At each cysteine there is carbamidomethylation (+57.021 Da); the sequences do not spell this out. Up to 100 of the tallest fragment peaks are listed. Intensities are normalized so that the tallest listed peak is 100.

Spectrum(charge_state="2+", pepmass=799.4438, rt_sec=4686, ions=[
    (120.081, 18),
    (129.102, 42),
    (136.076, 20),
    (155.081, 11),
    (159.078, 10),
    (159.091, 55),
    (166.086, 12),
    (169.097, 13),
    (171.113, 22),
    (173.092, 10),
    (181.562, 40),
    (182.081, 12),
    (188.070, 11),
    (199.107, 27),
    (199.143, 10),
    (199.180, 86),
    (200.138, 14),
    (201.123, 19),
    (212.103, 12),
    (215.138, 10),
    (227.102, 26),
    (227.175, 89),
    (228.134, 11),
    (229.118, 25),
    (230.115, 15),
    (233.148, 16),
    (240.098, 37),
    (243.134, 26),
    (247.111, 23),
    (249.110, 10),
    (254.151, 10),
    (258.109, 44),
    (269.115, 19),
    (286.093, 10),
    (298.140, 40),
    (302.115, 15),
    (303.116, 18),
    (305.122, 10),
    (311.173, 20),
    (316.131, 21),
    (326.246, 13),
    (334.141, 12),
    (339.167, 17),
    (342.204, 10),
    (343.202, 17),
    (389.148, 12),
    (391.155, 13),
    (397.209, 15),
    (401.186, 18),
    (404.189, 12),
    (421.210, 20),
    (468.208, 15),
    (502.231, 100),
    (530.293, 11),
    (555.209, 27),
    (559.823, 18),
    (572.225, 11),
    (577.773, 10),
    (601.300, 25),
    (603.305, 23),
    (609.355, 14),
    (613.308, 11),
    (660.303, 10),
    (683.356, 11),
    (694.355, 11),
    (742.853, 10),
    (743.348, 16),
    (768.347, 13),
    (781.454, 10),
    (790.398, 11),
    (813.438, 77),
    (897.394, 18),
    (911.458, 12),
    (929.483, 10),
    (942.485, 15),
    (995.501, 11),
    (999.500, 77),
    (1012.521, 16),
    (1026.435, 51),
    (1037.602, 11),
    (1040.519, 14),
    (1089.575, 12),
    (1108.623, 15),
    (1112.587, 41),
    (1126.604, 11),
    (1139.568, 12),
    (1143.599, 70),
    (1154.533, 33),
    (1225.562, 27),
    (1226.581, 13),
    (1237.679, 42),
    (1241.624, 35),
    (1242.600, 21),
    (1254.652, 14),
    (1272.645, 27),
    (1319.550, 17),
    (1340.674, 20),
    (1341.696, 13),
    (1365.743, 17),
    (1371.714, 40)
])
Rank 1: LIVEPSRELAEQTL
Confidence: 99%
Other candidates: none found
Modified residues: none; Formula: C70H120N18O24; Calculated mass: 1596.8723 Da; Precursor mass error: +0.5 ppm; Explained intensity: 21%; Bonds covered: 7 of 13; Organism: Homo sapiens; Cleavage: one end was not made by the enzyme; Order taken from the database: P5-L9, T13-L14
Peak identities: 199.180 is a2; 215.138 is y2-H2O; 227.175 is b2; 233.148 is y2; 326.246 is b3; 342.204 is int IVE; 343.202 is y3-H2O; 942.485 is y8-NH3; 1037.602 is b9; 1108.623 is b10; 1143.599 is y10; 1237.679 is b11; 1272.645 is y11; 1365.743 is b12; 1371.714 is y12

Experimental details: Sample species: Homo sapiens. Cleavage enzyme: chymotrypsin. The measurements used Orbitrap Eclipse as the mass spectrometer and HCD for fragmentation.